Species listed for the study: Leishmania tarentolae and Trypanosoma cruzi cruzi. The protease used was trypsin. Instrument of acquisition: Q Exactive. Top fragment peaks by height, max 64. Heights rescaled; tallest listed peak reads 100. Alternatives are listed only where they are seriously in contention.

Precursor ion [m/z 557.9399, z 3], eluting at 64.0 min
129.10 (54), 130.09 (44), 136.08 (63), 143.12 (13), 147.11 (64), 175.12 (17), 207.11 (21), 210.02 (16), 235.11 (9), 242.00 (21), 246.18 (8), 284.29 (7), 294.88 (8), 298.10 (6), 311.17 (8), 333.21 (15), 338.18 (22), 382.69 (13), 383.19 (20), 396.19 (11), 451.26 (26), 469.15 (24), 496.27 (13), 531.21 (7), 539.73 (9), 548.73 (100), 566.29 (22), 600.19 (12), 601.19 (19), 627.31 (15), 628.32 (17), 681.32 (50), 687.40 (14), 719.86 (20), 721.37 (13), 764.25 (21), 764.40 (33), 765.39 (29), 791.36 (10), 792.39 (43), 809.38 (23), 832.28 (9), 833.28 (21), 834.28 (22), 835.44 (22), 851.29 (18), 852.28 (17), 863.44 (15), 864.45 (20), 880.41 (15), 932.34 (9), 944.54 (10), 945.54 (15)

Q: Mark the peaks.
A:
y1 175.12
y2 338.18
y3 451.26
y4 566.29
y5 681.32
y6 809.38
y7 880.41
b2 235.11
b7 721.37
b8 792.39
b9 863.44
y6-H2O 791.36
y6-H2O++ 396.19
a2 207.11
a8 764.40
a9 835.44
imm Y 136.08

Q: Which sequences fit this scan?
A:
  YAVRGSSAAQDDLYR: very strong

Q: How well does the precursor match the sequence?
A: Taking 557.9410 as the calculated m/z, the error equals -2.0 ppm.

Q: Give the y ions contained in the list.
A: y1, y2, y3, y4, y5, y6 and y7.